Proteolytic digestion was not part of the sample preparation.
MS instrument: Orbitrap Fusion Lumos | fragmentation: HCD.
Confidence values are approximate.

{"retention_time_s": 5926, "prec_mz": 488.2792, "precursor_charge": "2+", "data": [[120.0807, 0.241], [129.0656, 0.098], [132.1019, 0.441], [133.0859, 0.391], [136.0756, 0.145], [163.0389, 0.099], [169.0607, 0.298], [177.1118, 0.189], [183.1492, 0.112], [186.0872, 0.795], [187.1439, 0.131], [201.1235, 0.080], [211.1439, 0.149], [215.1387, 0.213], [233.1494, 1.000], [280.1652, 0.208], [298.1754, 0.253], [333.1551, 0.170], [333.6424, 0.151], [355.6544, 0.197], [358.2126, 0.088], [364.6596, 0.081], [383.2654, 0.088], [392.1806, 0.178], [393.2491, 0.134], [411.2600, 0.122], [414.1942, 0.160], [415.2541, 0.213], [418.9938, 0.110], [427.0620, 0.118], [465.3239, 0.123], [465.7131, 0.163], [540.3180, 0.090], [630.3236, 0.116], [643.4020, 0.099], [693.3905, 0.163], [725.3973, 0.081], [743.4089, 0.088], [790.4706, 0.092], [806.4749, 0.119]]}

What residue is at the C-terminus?
L/I (leucine or isoleucine).

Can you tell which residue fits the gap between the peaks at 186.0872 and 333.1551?
A difference of 147.0679 is observed; it matches phenylalanine (F), residue mass 147.0684.

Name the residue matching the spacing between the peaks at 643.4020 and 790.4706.
The interval measures 147.0686 and matches phenylalanine (F), residue mass 147.0684.

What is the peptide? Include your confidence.
1) GQFPLSITL (prob. 0.99)

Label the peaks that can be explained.
120.0807: Imm-F
132.1019: y(1)
169.0607: b(2)-NH3
183.1492: int(PL-CO)
186.0872: b(2)
201.1235: int(LS)
211.1439: int(PL)
215.1387: y(2)-H2O
233.1494: y(2)
280.1652: int(PLS-H2O)
298.1754: int(PLS)
333.1551: b(3)
358.2126: int(FPL)
411.2600: int(PLSI)
415.2541: y(4)-H2O
630.3236: b(6)
643.4020: y(6)
725.3973: b(7)-H2O
743.4089: b(7)
790.4706: y(7)